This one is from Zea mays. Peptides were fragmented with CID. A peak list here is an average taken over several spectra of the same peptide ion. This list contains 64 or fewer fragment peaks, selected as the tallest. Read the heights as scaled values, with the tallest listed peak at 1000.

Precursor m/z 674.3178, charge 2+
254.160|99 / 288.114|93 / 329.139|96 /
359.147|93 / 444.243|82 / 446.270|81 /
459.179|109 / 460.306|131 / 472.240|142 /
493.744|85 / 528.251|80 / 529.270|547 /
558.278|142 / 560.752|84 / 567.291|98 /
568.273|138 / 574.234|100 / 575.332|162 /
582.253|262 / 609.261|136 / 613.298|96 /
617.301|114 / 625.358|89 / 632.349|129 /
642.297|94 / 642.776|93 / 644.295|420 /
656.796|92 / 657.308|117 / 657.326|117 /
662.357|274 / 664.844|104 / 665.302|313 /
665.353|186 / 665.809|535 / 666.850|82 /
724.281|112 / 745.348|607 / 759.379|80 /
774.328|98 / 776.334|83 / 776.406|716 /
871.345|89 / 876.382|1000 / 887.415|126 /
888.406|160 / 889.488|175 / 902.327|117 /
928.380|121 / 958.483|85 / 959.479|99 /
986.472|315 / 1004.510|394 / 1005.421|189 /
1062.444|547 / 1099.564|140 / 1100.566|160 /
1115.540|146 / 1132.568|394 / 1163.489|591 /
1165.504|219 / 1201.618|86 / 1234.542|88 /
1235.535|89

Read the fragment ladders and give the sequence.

The precursor at m/z 674.3178 with charge 2+ has a neutral mass of 1346.621 Da.

y series, C-terminal residue first, counted from water plus a proton (19.018):
y 529.270: +510.252 = an open gap
y 644.295: +115.025 = D
y 745.348: +101.053 = T
y 1005.421: +260.073 = a gap that may be E + M (this step gives no order)
y 1062.444: +57.023 = G
y 1163.489: +101.045 = T
y 1234.542: +71.053 = A
How far from the last y ion to MH+? 113.09 = L/I

b series, reading in from the N-terminus, initial value a proton (1.007):
b 472.240: +471.233 = an open gap
b 876.382: +404.142 = an open gap
Delta mass, final b ion to full peptide (MH+ minus water): 453.24 = an open gap

Between the cleavages of b 472.240 and y 1005.421, by the precursor mass: 129.03 = E
Between the cleavages of b 472.240 and y 745.348, by the precursor mass: 131.05 = M
Between the cleavages of b 876.382 and y 529.270, by the precursor mass: 57.02 = G

Combined: LATGEMTDG[453.24 Da]. These steps give only the mass of each gap. Read L as L or I.

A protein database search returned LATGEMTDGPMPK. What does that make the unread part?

Gap 453.24 -> PMPK (453.241)
Whole peptide: calculated 1346.621 Da, measured 1346.621.

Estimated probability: 0.99
Peak annotations:
m/z 288.114: internal TGE
m/z 359.147: internal ATGE
m/z 444.243: a5
m/z 472.240: b5
m/z 529.270: y5
m/z 582.253: y11^2
m/z 609.261: y12-17^2
m/z 644.295: y6
m/z 665.302: prec-18^2
m/z 665.809: prec-17^2
m/z 745.348: y7
m/z 876.382: b9
m/z 1005.421: y9
m/z 1062.444: y10
m/z 1163.489: y11
m/z 1234.542: y12
m/z 1235.535: y12 13C